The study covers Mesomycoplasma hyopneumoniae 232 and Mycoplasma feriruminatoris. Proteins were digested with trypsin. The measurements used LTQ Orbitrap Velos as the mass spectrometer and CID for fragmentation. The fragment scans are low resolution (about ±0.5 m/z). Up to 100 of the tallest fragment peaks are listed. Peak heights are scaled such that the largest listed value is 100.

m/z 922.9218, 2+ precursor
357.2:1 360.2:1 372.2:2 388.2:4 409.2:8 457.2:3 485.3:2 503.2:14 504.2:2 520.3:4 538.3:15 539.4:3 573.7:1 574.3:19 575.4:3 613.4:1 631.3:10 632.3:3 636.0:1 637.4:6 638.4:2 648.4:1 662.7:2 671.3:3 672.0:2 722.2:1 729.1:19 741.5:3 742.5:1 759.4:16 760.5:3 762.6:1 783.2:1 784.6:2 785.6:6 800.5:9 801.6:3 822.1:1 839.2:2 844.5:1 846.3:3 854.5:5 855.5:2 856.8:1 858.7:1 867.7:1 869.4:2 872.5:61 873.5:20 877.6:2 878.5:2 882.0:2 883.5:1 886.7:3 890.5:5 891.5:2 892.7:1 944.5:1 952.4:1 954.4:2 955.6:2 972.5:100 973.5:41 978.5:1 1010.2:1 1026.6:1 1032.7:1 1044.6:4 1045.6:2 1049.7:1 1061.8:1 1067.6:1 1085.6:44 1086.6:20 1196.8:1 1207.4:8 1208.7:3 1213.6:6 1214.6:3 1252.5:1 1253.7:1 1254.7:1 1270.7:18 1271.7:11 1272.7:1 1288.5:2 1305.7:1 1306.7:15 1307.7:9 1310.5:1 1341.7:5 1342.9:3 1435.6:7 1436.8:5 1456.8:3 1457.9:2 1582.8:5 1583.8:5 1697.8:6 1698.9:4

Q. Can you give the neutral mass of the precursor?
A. The value is 1843.829 Da, the product of (m/z − 1.00728) and 2.

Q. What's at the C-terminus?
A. K = lysine.

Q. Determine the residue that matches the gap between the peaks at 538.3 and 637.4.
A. The residue mass of valine (V) is 99.1, which matches the gap of 99.1.

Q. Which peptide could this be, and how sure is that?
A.
1. (-17.03)-QYIDAGEIGDYVEFDK (prob. 90%)

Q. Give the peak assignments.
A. 388.2 [b3] | 409.2 [y3] | 503.2 [b4] | 504.2 [b4 M+1] | 520.3 [y4-H2O] | 538.3 [y4] | 539.4 [y4 M+1] | 574.3 [b5] | 575.4 [b5 M+1] | 631.3 [b6] | 632.3 [b6 M+1] | 637.4 [y5] | 638.4 [y5 M+1] | 800.5 [y6] | 801.6 [y6 M+1] | 954.4 [y8-H2O] | 972.5 [y8] | 973.5 [y8 M+1] | 1085.6 [y9] | 1086.6 [y9 M+1] | 1208.7 [b11] | 1271.7 [y11] | 1272.7 [y11 M+1] | 1307.7 [b12]

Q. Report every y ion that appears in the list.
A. y3, y4, y5, y6, y8, y9 and y11.

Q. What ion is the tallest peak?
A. The peak at m/z 972.5 belongs to y8, i.e. the last 8 residues (GDYVEFDK), charge 1+.